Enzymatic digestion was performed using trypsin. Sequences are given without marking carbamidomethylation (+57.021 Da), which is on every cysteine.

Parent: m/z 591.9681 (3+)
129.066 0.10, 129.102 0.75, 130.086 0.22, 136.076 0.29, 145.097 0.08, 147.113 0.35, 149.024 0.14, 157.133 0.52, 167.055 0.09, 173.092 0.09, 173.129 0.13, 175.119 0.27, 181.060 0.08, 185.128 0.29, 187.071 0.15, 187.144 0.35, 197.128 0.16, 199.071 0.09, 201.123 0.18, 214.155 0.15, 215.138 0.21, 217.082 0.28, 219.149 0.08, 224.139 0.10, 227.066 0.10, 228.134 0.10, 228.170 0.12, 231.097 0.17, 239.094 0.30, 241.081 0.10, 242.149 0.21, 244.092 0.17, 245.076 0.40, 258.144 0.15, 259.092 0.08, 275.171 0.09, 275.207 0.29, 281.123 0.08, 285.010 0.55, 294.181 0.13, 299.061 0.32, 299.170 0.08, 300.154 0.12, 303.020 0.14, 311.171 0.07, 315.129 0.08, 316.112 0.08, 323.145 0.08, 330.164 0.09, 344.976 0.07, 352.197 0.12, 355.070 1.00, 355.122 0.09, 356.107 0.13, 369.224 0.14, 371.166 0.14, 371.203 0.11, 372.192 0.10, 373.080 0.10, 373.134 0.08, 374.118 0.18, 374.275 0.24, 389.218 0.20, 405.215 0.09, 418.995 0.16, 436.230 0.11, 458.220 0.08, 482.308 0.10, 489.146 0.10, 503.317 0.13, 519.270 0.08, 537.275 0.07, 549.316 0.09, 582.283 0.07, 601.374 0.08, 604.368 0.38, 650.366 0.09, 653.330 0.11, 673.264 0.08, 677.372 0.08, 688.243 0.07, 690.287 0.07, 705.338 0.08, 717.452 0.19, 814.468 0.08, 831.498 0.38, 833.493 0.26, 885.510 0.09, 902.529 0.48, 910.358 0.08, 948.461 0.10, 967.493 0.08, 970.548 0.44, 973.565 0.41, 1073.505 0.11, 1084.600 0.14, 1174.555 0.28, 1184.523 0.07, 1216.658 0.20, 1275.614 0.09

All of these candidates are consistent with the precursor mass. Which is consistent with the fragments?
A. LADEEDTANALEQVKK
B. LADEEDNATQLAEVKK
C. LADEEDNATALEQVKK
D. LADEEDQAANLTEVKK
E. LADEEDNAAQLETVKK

D fits best. Matched fragment ions of the b and y series: 7 for A, 8 for B, 7 for C, 13 for D and 9 for E.

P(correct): 99%
Assignments: 129.102 = y1-H2O; 130.086 = y1-NH3; 147.113 = y1; 157.133 = a2; 185.128 = b2; 275.207 = y2; 299.170 = int. ANL; 300.154 = b3; 315.129 = int. DQA; 316.112 = int. ADE; 330.164 = int. TEV; 355.122 = int. EDQ-H2O; 356.107 = int. DEE-H2O; 373.134 = int. EDQ; 374.118 = int. DEE; 374.275 = y3; 458.220 = int. NLTE; 489.146 = int. DEED; 503.317 = y4; 604.368 = y5; 673.264 = b6; 717.452 = y6; 814.468 = y7-NH3; 831.498 = y7; 885.510 = y8-NH3; 902.529 = y8; 973.565 = y9; 1084.600 = y10-NH3; 1216.658 = y11